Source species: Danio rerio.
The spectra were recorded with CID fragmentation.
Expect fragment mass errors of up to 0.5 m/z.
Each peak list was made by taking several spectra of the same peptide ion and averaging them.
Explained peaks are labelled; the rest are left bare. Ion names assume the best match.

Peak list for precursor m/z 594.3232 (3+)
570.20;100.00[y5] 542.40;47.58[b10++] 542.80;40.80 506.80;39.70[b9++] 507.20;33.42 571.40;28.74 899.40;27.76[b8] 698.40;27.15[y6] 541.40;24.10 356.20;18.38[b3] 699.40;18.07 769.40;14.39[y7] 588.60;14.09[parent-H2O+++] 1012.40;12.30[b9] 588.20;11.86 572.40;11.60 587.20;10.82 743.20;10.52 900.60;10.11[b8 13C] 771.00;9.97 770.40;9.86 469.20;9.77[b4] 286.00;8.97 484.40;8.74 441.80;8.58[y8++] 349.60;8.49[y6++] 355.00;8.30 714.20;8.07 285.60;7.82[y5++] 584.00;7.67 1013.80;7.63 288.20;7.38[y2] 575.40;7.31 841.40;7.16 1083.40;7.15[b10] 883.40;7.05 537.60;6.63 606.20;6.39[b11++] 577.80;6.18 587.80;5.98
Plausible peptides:
* NQIISDDILAQPNAIR	99%
Modified residues: none; Explained intensity: 55%; Backbone bonds with an ion: 7 of 15; Residues whose order the peaks leave open: N1-I3, S5-I8, P12-A14, I15-R16